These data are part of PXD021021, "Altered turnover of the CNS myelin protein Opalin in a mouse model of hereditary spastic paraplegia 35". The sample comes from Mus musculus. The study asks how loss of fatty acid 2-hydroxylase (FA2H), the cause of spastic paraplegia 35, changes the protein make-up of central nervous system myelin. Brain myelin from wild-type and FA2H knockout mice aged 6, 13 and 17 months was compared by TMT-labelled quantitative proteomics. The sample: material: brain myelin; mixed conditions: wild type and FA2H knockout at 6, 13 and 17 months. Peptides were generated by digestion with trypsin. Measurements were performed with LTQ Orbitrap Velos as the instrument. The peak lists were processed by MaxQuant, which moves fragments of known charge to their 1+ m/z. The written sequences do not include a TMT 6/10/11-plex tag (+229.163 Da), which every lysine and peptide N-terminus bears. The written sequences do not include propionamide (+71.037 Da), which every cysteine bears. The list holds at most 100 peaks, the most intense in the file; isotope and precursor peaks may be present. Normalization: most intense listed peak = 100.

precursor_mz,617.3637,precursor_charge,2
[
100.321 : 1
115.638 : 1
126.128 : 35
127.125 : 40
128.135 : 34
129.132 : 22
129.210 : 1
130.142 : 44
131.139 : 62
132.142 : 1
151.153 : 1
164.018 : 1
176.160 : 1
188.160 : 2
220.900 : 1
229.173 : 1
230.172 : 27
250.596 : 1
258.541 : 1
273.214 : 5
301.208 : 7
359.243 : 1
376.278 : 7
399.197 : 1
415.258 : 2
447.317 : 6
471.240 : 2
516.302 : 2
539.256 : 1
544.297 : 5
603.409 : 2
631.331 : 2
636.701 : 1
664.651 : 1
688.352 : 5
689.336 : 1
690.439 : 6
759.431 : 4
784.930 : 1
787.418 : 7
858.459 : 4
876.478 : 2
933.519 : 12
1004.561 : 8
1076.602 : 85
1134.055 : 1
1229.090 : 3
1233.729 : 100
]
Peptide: AGGESGVAK
Chance of being right: 99%
Calculated monoisotopic mass: 1232.7130 Da
Mass error: -0.2 ppm
Matched intensity: 78%
Backbone bonds with an ion: 7 of 8
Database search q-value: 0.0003
Protein's organism: Mus musculus
Precursor neutral mass: 1232.713 Da
Order not shown by the fragments: none
Fragment assignments:
- 126.128: reporter
- 127.125: reporter
- 128.135: reporter
- 129.132: reporter
- 130.142: reporter
- 131.139: reporter
- 132.142: reporter iso1
- 230.172: intact tag
- 273.214: a1+
- 301.208: b1+
- 376.278: y1+
- 415.258: b3+
- 447.317: y2+
- 516.302: a4+
- 544.297: b4+
- 603.409: y4+
- 631.331: b5+
- 688.352: b6+
- 690.439: y5+
- 759.431: a7+
- 787.418: b7+
- 858.459: b8+
- 933.519: y8+
- 1233.729: parent+